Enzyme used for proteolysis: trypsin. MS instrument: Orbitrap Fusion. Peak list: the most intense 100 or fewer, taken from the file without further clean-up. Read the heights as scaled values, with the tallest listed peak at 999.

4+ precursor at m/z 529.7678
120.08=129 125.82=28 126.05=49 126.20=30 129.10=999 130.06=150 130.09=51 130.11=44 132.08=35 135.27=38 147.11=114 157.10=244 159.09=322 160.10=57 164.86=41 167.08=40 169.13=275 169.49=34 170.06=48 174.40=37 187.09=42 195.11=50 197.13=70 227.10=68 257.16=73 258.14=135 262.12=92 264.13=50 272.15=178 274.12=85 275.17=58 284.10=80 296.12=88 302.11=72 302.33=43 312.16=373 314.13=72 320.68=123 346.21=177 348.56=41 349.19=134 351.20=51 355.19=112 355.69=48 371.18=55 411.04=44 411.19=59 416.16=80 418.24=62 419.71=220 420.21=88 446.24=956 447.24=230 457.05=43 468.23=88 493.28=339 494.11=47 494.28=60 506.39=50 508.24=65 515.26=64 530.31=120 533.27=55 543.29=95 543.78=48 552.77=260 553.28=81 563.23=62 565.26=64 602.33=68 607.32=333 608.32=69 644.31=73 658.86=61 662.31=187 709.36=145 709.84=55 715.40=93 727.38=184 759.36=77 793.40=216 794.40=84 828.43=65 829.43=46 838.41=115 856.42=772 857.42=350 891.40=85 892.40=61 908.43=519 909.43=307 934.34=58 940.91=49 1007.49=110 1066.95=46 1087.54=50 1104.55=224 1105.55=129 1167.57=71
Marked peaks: 120.08 Imm-F | 129.10 a2 | 130.09 y1-NH3 | 130.11 a2 M+1 | 147.11 y1 | 157.10 b2 | 159.09 Imm-W | 160.10 Imm-W M+1 | 257.16 y2-H2O | 258.14 y2-NH3 | 275.17 y2 | 296.12 internal-PSE-H2O | 312.16 internal-PVD | 314.13 internal-PSE | 346.21 y3 | 349.19 internal-PPPG | 351.20 b4 | 411.19 internal-PPSE | 416.16 internal-DWN | 446.24 internal-PPPPG | 447.24 internal-PPPPG M+1 | 493.28 y4 | 494.28 y4 M+1 | 508.24 internal-PPSEP | 533.27 internal-PPGPPS | 543.29 internal-PPPPGP | 543.78 y9-H2O++ | 552.77 y9++ | 553.28 y9++ M+1 | 563.23 internal-DWNF | 565.26 internal-PGPPSE | 602.33 b7 | 607.32 y5 | 608.32 y5 M+1 | 793.40 y6 | 794.40 y6 M+1 | 891.40 y7-NH3 | 892.40 y7-NH3 M+1 | 908.43 y7 | 909.43 y7 M+1 | 1007.49 y8 | 1104.55 y9 | 1105.55 y9 M+1
First choice: GVPPPPGPPSEPVDWNFAQK, probability 99%
Mods: none
Elemental formula: C99H142N24O28
Monoisotopic mass: 2115.0425 Da
Error: -0.2 ppm
Intensity explained: 59%
Protein match: Kinesin-like protein KIF1C (KIF1C, O43896)
Species: Homo sapiens
Stretches of unproven order: G1-V2, P5-G7, P8-E11